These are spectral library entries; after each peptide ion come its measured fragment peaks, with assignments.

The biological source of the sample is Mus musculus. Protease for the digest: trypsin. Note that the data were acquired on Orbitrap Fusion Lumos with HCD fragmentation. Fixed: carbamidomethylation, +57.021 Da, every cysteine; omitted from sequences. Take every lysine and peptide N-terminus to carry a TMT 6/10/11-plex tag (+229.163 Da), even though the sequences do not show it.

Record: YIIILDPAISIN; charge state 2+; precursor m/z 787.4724
	m=120.081 h=0.150
	m=136.076 h=0.189 [Y immonium]
	m=141.402 h=0.080
	m=155.081 h=0.089
	m=159.091 h=0.211
	m=167.762 h=0.093
	m=169.060 h=0.106
	m=173.092 h=0.089
	m=173.128 h=0.179
	m=178.306 h=0.915
	m=178.312 h=0.277
	m=185.092 h=0.101
	m=187.071 h=0.095
	m=194.338 h=0.097
	m=197.128 h=0.120
	m=199.180 h=0.118
	m=201.123 h=0.301
	m=203.339 h=0.092
	m=211.143 h=0.112
	m=212.102 h=0.176
	m=213.086 h=0.216
	m=215.138 h=0.108
	m=224.103 h=0.132
	m=229.118 h=0.099 [y2-NH3]
	m=230.170 h=0.918 [whole tag]
	m=233.164 h=0.124
	m=244.092 h=0.139
	m=248.180 h=0.104
	m=250.141 h=0.117
	m=258.108 h=0.096
	m=262.265 h=0.097
	m=294.522 h=0.099
	m=298.190 h=0.139
	m=300.155 h=0.146
	m=315.259 h=0.122
	m=326.186 h=0.120
	m=351.202 h=0.185
	m=359.211 h=0.147
	m=376.275 h=0.337
	m=384.226 h=0.128
	m=393.233 h=0.173 [b1]
	m=394.721 h=0.262
	m=405.538 h=0.122
	m=419.833 h=0.113
	m=420.226 h=0.183
	m=443.476 h=0.130
	m=487.306 h=0.126
	m=490.904 h=0.127
	m=506.317 h=0.411 [b2]
	m=509.543 h=0.111
	m=616.349 h=0.334
	m=619.401 h=0.838 [b3]
	m=672.423 h=0.260
	m=687.387 h=0.409
	m=732.484 h=0.644 [b4]
	m=806.485 h=0.136
	m=845.567 h=0.184 [b5]
	m=960.594 h=1.000 [b6]
	m=961.524 h=0.110
	m=1120.549 h=0.136
	m=1128.693 h=0.121 [b8]
	m=1383.698 h=0.127
	m=1388.370 h=0.132
	m=1457.116 h=0.122
Probability correct: 99%

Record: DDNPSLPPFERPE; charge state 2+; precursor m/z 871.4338
	m=178.305 h=0.112
	m=178.311 h=0.109
	m=229.167 h=0.063
	m=230.170 h=0.688 [whole tag]
	m=245.113 h=0.240 [y2]
	m=247.197 h=0.070
	m=255.145 h=0.062
	m=273.212 h=0.110
	m=331.218 h=0.210
	m=342.180 h=0.087 [PPF internal]
	m=345.196 h=0.315 [b1]
	m=374.170 h=0.106 [PFE internal]
	m=376.275 h=0.075
	m=384.188 h=0.108 [y3-NH3]
	m=388.239 h=0.173
	m=401.214 h=0.168 [y3]
	m=402.292 h=0.069
	m=430.287 h=0.091
	m=446.511 h=0.071
	m=460.223 h=1.000 [b2]
	m=470.238 h=0.112
	m=471.223 h=0.202 [PPFE internal]
	m=488.250 h=0.167
	m=513.244 h=0.078
	m=529.244 h=0.080
	m=546.271 h=0.184 [a3]
	m=557.240 h=0.187 [b3-NH3]
	m=559.328 h=0.163
	m=574.267 h=0.617 [b3]
	m=577.337 h=0.104
	m=582.303 h=0.087
	m=585.302 h=0.199
	m=610.297 h=0.332
	m=627.324 h=0.158 [PPFER internal]
	m=648.194 h=0.067
	m=671.319 h=0.172 [b4]
	m=730.355 h=0.215 [a5]
	m=740.338 h=0.266 [b5-H2O]
	m=758.351 h=0.724 [b5]
	m=758.423 h=0.107
	m=774.378 h=0.155 [y6]
	m=791.850 h=0.074
	m=825.430 h=0.119
	m=836.396 h=0.074
	m=837.381 h=0.068
	m=839.899 h=0.080
	m=843.442 h=0.323
	m=853.426 h=0.202 [b6-H2O]
	m=854.400 h=0.375 [b6-NH3]
	m=970.546 h=0.068
	m=984.512 h=0.136 [y8]
	m=1071.545 h=0.133 [y9]
	m=1131.050 h=0.064
	m=1154.611 h=0.066
	m=1168.597 h=0.493 [y10]
	m=1265.614 h=0.194 [y11-NH3]
	m=1282.639 h=0.417 [y11]
	m=1285.672 h=0.064
	m=1388.407 h=0.102
	m=1397.672 h=0.250 [y12]
	m=1462.066 h=0.065
	m=1584.740 h=0.067
	m=1585.735 h=0.087
	m=1587.742 h=0.395
Probability correct: 99%

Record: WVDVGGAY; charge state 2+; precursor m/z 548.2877
	m=120.081 h=0.061
	m=136.076 h=0.245 [Y immonium]
	m=147.044 h=0.026
	m=158.092 h=0.023
	m=159.092 h=0.045 [W immonium]
	m=165.055 h=0.254
	m=173.149 h=0.040
	m=175.119 h=0.038
	m=175.156 h=0.031
	m=176.159 h=0.032
	m=178.307 h=0.149
	m=178.313 h=0.042
	m=182.081 h=0.467 [y1]
	m=188.159 h=0.028
	m=215.103 h=0.023 [VD internal]
	m=228.134 h=0.022
	m=230.170 h=0.567 [whole tag]
	m=237.249 h=0.025
	m=240.164 h=0.024
	m=248.180 h=0.088
	m=253.118 h=0.061 [y2]
	m=257.904 h=0.046
	m=267.535 h=0.030
	m=285.899 h=0.072
	m=301.207 h=0.112
	m=317.203 h=0.030
	m=321.676 h=0.031
	m=328.787 h=0.022
	m=372.280 h=0.038
	m=376.275 h=0.436
	m=377.238 h=0.036
	m=388.254 h=0.091 [a1]
	m=390.712 h=0.025
	m=400.275 h=0.061
	m=401.279 h=0.099
	m=416.249 h=0.250 [b1]
	m=430.359 h=0.024
	m=433.297 h=0.053
	m=447.312 h=0.072
	m=487.322 h=0.049 [a2]
	m=489.359 h=0.029
	m=491.281 h=0.049
	m=504.334 h=0.111
	m=515.318 h=0.169 [b2]
	m=520.306 h=0.027
	m=520.353 h=0.040
	m=537.308 h=0.023
	m=542.915 h=0.026
	m=555.339 h=0.027
	m=558.357 h=0.038
	m=587.323 h=0.090
	m=630.344 h=1.000 [b3]
	m=642.343 h=0.048
	m=665.367 h=0.034
	m=701.415 h=0.071 [a4]
	m=710.897 h=0.024
	m=729.412 h=0.141 [b4]
	m=786.433 h=0.217 [b5]
	m=815.460 h=0.081 [a6]
	m=843.455 h=0.514 [b6]
	m=864.480 h=0.027
	m=886.497 h=0.101 [a7]
	m=914.492 h=0.063 [b7]
	m=1003.943 h=0.025
Probability correct: 99%

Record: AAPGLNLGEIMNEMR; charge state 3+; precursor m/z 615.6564
	m=158.092 h=0.047 [y1-NH3]
	m=159.091 h=0.035
	m=169.134 h=0.038
	m=171.113 h=0.033 [GL internal]
	m=175.119 h=0.162 [y1]
	m=178.311 h=0.052
	m=183.113 h=0.034
	m=187.071 h=0.058 [GE internal]
	m=200.139 h=0.062 [LN-CO internal]
	m=215.139 h=0.032
	m=228.134 h=0.117 [LN internal]
	m=230.170 h=0.209 [whole tag]
	m=244.093 h=0.058 [NE internal]
	m=246.090 h=0.050 [MN internal]
	m=248.181 h=0.038
	m=259.181 h=0.059
	m=273.212 h=0.042 [a1]
	m=289.133 h=0.089 [y2-NH3]
	m=300.155 h=0.084 [LGE internal]
	m=301.208 h=0.174 [b1]
	m=306.159 h=0.257 [y2]
	m=320.205 h=0.054
	m=329.239 h=0.049
	m=344.249 h=0.093 [a2]
	m=358.106 h=0.028
	m=372.244 h=0.600 [b2]
	m=375.133 h=0.077 [MNE internal]
	m=376.276 h=0.099
	m=377.226 h=0.034
	m=382.208 h=0.068 [PGLN internal]
	m=433.769 h=0.083
	m=435.202 h=0.031 [y3]
	m=442.323 h=0.035
	m=444.302 h=0.029
	m=469.298 h=0.042 [b3]
	m=498.325 h=0.056 [a4]
	m=515.192 h=0.028
	m=522.342 h=0.030
	m=525.316 h=0.030
	m=526.319 h=1.000 [b4]
	m=532.217 h=0.066 [y4-NH3]
	m=549.245 h=0.202 [y4]
	m=555.406 h=0.037
	m=562.354 h=0.034
	m=611.408 h=0.275 [a5]
	m=639.403 h=0.543 [b5]
	m=663.258 h=0.057 [y5-NH3]
	m=680.285 h=0.518 [y5]
	m=725.450 h=0.102 [a6]
	m=753.445 h=0.887 [b6]
	m=793.314 h=0.028
	m=793.369 h=0.425 [y6]
	m=904.398 h=0.038 [y7-H2O]
	m=906.524 h=0.036 [b8-NH3]
	m=922.412 h=0.164 [y7]
	m=923.553 h=0.040 [b8]
	m=961.421 h=0.059 [y8-H2O]
	m=962.410 h=0.039 [y8-NH3]
	m=979.433 h=0.726 [y8]
	m=1024.600 h=0.028 [a9]
	m=1035.568 h=0.054 [b9-NH3]
	m=1052.592 h=0.067 [b9]
	m=1092.516 h=0.086 [y9]
	m=1206.559 h=0.030 [y10]
Probability correct: 99%